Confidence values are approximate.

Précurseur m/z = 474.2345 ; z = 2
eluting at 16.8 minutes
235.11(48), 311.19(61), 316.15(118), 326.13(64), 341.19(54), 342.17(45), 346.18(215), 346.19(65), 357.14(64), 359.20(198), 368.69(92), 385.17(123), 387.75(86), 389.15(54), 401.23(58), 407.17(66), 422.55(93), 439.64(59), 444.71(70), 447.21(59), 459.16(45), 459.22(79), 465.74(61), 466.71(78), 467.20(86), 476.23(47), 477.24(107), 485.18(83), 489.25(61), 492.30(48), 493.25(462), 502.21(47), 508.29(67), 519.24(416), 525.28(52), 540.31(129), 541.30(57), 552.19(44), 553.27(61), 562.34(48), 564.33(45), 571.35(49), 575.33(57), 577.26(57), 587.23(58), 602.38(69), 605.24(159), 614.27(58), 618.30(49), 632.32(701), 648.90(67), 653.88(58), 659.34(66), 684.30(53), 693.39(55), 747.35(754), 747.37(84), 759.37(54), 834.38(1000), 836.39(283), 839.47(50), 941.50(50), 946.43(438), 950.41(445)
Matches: {"ISDLC[Carbamidomethyl]PSR": "99%"}
Modifications: carbamidomethylation on C5 | Chemical formula: C38H66N12O14S | Theoretical neutral mass: 946.4542 Da | Matched intensity: 39% | Bond coverage: 5 of 7 | Protein match: Endonuclease III (nth, A0A0H3CCN1) | Species: Caulobacter vibrioides | Stretches of unproven order: P6-R8
Fragment matches:
235.11(48) n/a, 311.19(61) n/a, 316.15(118) b3, 326.13(64) n/a, 341.19(54) y3-H2O, 342.17(45) n/a, 346.18(215) n/a, 346.19(65) n/a, 357.14(64) n/a, 359.20(198) y3, 368.69(92) n/a, 385.17(123) n/a, 387.75(86) n/a, 389.15(54) internal-DLC[Carbamidomethyl], 401.23(58) n/a, 407.17(66) n/a, 422.55(93) n/a, 439.64(59) n/a, 444.71(70) n/a, 447.21(59) n/a, 459.16(45) n/a, 459.22(79) n/a, 465.74(61) n/a, 466.71(78) n/a, 467.20(86) n/a, 476.23(47) n/a, 477.24(107) n/a, 485.18(83) n/a, 489.25(61) n/a, 492.30(48) n/a, 493.25(462) n/a, 502.21(47) y4-NH3, 508.29(67) n/a, 519.24(416) y4, 525.28(52) n/a, 540.31(129) n/a, 541.30(57) n/a, 552.19(44) n/a, 553.27(61) n/a, 562.34(48) n/a, 564.33(45) n/a, 571.35(49) n/a, 575.33(57) n/a, 577.26(57) n/a, 587.23(58) n/a, 602.38(69) n/a, 605.24(159) n/a, 614.27(58) n/a, 618.30(49) n/a, 632.32(701) y5, 648.90(67) n/a, 653.88(58) n/a, 659.34(66) n/a, 684.30(53) n/a, 693.39(55) n/a, 747.35(754) y6, 747.37(84) n/a, 759.37(54) n/a, 834.38(1000) y7, 836.39(283) n/a, 839.47(50) n/a, 941.50(50) n/a, 946.43(438) n/a, 950.41(445) n/a

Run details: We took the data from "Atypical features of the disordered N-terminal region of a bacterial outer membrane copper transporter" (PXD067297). Sampled organism(s): Caulobacter vibrioides NA1000. Recorded for this sample: strain: NA1000; medium: PYE. The digesting enzyme was trypsin. Which instrument? timsTOF Pro.